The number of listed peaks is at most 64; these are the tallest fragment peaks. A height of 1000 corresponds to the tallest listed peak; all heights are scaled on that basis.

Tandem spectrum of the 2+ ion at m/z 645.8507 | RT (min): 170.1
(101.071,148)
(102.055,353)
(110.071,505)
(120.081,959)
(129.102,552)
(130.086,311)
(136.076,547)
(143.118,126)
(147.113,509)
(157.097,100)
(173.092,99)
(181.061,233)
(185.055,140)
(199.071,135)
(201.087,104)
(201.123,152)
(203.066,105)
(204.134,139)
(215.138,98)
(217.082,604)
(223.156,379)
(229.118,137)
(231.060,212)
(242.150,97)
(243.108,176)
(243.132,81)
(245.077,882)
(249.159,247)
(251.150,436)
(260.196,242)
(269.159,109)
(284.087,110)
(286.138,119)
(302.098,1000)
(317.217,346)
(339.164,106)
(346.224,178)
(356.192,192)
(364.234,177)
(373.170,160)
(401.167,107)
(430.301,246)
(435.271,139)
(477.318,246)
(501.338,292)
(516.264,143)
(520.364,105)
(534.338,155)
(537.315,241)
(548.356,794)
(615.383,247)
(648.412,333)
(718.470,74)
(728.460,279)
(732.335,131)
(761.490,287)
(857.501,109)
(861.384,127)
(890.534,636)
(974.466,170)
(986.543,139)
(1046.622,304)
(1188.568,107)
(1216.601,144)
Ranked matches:
1) DEGVELFAIGIK 99%
Modified residues: none
Chemical formula: C59H95N13O19
Theoretical neutral mass: 1289.6867 Da
Mass error: +0.1 ppm
Bonds covered: 10 of 11
Species: Homo sapiens
Neutral mass: 1289.687 Da
Identified fragments:
147.113  y1+
260.196  y2+
317.217  y3+
430.301  y4+
501.338  y5+
648.412  y6+
761.490  y7+
890.534  y8+
1046.622  y10+
245.077  b2+
302.098  b3+
401.167  b4+
129.102  y1-H2O+
130.086  y1-NH3+
284.087  b3-H2O+
217.082  a2+
373.170  a4+
157.097  int GV
201.123  int VE-CO
215.138  int EL-CO
229.118  int VE
242.150  int AIG
243.132  int EL
286.138  int EGV
102.055  imm. E
120.081  imm. F

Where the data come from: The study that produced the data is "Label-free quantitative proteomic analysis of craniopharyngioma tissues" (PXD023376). Organism: Homo sapiens. Sample conditions: material: tumor tissue; clinical group: papillary craniopharyngioma. The proteins underwent trypsin digestion. Spectra were acquired by HCD fragmentation; the instrument was Q Exactive Plus.